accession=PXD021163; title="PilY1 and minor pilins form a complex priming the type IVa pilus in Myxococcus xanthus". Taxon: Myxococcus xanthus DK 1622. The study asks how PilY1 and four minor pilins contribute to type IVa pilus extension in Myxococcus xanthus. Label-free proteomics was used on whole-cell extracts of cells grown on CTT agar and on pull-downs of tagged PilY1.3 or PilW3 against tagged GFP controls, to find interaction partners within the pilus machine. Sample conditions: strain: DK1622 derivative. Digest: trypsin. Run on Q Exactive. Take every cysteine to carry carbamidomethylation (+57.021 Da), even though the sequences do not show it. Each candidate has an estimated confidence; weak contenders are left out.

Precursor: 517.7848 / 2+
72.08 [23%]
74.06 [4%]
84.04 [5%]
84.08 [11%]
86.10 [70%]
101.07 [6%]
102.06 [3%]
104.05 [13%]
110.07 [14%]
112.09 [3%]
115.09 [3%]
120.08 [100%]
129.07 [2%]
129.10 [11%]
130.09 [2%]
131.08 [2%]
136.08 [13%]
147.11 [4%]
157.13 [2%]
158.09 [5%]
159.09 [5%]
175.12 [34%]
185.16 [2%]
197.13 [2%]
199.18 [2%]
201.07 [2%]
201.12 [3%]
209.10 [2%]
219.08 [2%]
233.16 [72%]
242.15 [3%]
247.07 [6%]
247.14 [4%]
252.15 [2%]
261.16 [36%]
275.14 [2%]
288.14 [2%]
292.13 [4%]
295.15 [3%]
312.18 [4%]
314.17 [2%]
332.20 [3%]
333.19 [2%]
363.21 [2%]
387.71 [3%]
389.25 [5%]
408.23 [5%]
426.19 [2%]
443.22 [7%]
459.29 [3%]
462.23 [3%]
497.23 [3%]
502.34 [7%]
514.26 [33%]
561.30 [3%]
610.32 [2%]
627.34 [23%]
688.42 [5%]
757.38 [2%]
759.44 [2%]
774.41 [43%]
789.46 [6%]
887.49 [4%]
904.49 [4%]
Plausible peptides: {"FLFIAMHR": "99%"}
Mods: none; Elemental formula: C50H75N13O9S; Monoisotopic mass: 1033.5531 Da; Mass error: +1.8 ppm; Intensity explained: 73%; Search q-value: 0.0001; Organism: Myxococcus xanthus; Precursor neutral mass: 1033.555 Da
Ions assigned:
72.08 [23%] <unassigned>
74.06 [4%] <unassigned>
84.04 [5%] <unassigned>
84.08 [11%] <unassigned>
86.10 [70%] <imm. L/I>
101.07 [6%] <unassigned>
102.06 [3%] <unassigned>
104.05 [13%] <imm. M>
110.07 [14%] <imm. H>
112.09 [3%] <imm. R-NH3>
115.09 [3%] <unassigned>
120.08 [100%] <imm. F>
129.07 [2%] <unassigned>
129.10 [11%] <unassigned>
130.09 [2%] <unassigned>
131.08 [2%] <unassigned>
136.08 [13%] <unassigned>
147.11 [4%] <unassigned>
157.13 [2%] <unassigned>
158.09 [5%] <y1-NH3>
159.09 [5%] <unassigned>
175.12 [34%] <y1>
185.16 [2%] <unassigned>
197.13 [2%] <unassigned>
199.18 [2%] <unassigned>
201.07 [2%] <unassigned>
201.12 [3%] <unassigned>
209.10 [2%] <unassigned>
219.08 [2%] <unassigned>
233.16 [72%] <a2>
242.15 [3%] <unassigned>
247.07 [6%] <unassigned>
247.14 [4%] <unassigned>
252.15 [2%] <unassigned>
261.16 [36%] <b2>
275.14 [2%] <unassigned>
288.14 [2%] <unassigned>
292.13 [4%] <unassigned>
295.15 [3%] <y2-NH3>
312.18 [4%] <y2>
314.17 [2%] <y5²⁺>
332.20 [3%] <internal FIA>
333.19 [2%] <unassigned>
363.21 [2%] <unassigned>
387.71 [3%] <y6²⁺>
389.25 [5%] <unassigned>
408.23 [5%] <b3>
426.19 [2%] <y3-NH3>
443.22 [7%] <y3>
459.29 [3%] <unassigned>
462.23 [3%] <unassigned>
497.23 [3%] <y4-NH3>
502.34 [7%] <unassigned>
514.26 [33%] <y4>
561.30 [3%] <unassigned>
610.32 [2%] <unassigned>
627.34 [23%] <y5>
688.42 [5%] <unassigned>
757.38 [2%] <y6-NH3>
759.44 [2%] <unassigned>
774.41 [43%] <y6>
789.46 [6%] <unassigned>
887.49 [4%] <y7>
904.49 [4%] <unassigned>